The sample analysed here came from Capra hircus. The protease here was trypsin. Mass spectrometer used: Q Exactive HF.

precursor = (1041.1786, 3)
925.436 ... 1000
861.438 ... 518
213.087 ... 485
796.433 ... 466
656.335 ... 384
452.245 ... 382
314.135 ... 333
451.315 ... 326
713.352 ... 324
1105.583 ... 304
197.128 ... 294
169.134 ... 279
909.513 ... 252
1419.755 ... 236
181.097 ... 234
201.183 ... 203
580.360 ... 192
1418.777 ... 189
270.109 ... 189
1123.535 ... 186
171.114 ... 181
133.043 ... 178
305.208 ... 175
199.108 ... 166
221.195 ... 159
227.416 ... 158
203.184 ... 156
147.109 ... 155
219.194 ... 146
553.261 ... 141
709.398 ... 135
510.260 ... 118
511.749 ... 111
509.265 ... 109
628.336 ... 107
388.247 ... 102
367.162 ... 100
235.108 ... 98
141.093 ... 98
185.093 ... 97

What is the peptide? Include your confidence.
(itraq8)-M(ox)GFGPDPTFSSC(cam)VPDTPVISEEK(itraq8) (confidence 99%)

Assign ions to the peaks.
133.043 (imm(C(cam))); 169.134 (VP-CO internal); 181.097 (PT-H2O internal); 185.093 (PD-CO internal); 197.128 (VP internal); 199.108 (PT internal); 213.087 (PD internal); 235.108 (FS internal); 270.109 (GPD internal); 314.135 (DPT internal); 367.162 (GPDP internal); 451.315 (y1); 452.245 (b1); 509.265 (b2); 580.360 (y2); 628.336 (a3); 656.335 (b3); 709.398 (y3); 713.352 (b4); 796.433 (y4); 861.438 (b6-CH4SO); 909.513 (y5); 925.436 (b6); 1123.535 (b8); 1418.777 (y10)

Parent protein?
Latent-transforming growth factor beta-binding protein 1 (LTBP1, A0A452G0T5), residues 427 to 449 (other genes whose proteins hold it: 1).

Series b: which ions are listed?
b1, b2, b3, b4, b6 and b8.

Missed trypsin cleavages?
No site was missed.